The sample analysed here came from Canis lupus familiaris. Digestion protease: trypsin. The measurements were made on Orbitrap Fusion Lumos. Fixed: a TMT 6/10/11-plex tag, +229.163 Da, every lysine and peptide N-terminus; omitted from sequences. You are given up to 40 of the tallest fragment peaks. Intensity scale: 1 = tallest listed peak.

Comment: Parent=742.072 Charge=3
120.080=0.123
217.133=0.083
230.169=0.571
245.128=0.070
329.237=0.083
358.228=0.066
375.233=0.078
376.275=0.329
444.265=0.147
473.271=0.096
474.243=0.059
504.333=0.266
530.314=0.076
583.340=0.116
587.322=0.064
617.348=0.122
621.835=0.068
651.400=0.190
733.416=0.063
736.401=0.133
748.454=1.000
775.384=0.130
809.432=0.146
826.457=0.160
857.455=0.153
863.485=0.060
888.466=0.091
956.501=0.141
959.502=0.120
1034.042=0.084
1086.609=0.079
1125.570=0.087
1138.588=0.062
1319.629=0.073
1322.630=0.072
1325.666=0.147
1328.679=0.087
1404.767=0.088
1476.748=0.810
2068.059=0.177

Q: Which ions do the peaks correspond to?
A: 376.275 y1; 504.333 y2; 651.400 y3; 748.454 y4; 863.485 y5; 1138.588 y8; 329.237 b1; 444.265 b2; 826.457 b5; 1086.609 b7; 587.322 b8^2; 1476.748 b11; 583.340 b3-NH3; 809.432 b5-NH3; 956.501 b6-NH3; 621.835 b9-H2O^2; 736.401 precursor-NH3^3; 217.133 PF-CO internal; 245.128 PF internal; 120.080 imm F; 230.169 tag ion

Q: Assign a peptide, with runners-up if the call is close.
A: VDRPEFISSTDPFQK
Conf.: high, 99%

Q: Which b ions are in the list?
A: b1, b2, b5, b7, b8 and b11.